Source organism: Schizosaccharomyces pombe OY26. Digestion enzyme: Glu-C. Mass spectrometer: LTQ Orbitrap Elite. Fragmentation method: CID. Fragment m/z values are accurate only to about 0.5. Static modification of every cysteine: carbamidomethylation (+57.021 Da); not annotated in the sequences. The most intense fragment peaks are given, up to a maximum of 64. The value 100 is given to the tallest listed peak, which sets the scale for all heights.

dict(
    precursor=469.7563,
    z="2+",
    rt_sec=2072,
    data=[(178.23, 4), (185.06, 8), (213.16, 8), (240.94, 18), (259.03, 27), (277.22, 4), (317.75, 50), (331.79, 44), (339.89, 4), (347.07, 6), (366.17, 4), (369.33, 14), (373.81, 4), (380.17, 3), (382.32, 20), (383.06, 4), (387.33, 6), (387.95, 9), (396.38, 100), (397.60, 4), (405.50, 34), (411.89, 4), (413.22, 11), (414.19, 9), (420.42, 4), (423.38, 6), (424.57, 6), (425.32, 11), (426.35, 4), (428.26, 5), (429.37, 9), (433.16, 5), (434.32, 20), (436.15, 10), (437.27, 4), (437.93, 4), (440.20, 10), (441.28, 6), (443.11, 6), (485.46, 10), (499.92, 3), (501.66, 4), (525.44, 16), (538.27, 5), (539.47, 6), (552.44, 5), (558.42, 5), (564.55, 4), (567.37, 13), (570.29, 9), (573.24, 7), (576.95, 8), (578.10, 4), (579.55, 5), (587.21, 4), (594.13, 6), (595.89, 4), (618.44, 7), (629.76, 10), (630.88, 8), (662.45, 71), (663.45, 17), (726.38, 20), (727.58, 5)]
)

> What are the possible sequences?
LVRVGHEE 99%

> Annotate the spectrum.
b2 213.16 | y2-H2O 259.03 | y2 277.22 | b6++ 331.79 | b3 369.33 | b7++ 396.38 | y7++ 413.22 | y3 414.19 | b5 525.44 | y5 570.29 | b6 662.45 | b6 isotope 663.45 | y6 726.38 | y6 isotope 727.58

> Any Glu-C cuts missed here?
The count is 1, after E7.

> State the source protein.
V-type proton ATPase catalytic subunit A (vma1, P31406), residues 49 to 56.

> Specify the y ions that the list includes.
y2, y3, y5, y6 and y7.